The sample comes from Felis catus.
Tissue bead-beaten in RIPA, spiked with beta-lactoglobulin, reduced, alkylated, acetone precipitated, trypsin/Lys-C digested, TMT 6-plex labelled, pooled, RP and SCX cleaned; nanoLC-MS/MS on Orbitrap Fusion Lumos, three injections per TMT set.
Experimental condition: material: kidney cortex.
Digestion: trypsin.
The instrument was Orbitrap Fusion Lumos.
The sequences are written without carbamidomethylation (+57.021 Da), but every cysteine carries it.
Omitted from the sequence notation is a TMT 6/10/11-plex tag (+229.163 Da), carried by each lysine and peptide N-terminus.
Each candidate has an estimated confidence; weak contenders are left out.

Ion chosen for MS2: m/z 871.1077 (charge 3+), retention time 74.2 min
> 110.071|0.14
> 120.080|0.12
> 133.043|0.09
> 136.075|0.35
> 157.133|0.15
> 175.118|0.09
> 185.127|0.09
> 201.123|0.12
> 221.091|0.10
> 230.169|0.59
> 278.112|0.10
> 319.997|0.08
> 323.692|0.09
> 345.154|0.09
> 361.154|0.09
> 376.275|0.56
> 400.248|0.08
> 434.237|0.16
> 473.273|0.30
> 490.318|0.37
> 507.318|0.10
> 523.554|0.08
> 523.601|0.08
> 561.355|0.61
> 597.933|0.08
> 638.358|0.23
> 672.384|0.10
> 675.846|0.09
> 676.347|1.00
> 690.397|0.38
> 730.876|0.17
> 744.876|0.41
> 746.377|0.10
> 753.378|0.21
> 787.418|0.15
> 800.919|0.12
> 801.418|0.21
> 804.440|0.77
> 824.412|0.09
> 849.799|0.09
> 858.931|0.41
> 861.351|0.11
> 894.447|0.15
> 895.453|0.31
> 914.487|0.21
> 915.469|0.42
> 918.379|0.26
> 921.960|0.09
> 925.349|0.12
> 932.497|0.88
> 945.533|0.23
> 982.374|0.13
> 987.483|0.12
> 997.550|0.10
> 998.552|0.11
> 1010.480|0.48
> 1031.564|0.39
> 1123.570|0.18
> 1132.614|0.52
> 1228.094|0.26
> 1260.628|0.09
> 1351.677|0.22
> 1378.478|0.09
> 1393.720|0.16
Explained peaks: y1 376.28, y2 507.32, y3 638.36, y4 753.38, y5 824.41, y6 895.45, y7 1010.48, y8 1123.57, y9 1260.63, b4 945.53, b4(2+) 473.27, b7 1351.68, b7(2+) 676.35, b8(2+) 744.88, b9(2+) 801.42, b10(2+) 858.93, b11(2+) 894.45, b13(2+) 987.48, imm(H) 110.07, imm(Y) 136.08, whole tag 230.17
Rank 1: NKEDQYDHLDAADMMK
Reliability: 99%
Chemical formula: C103[13C]12H182N25[15N]3O36S2; Monoisotopic mass: 2610.3027 Da; Precursor mass error: -0.5 ppm; Explained intensity: 43%; Bonds covered: 10 of 15; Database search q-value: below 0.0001; Species: Felis catus; Residues whose order the peaks leave open: N1-D4, Q5-D7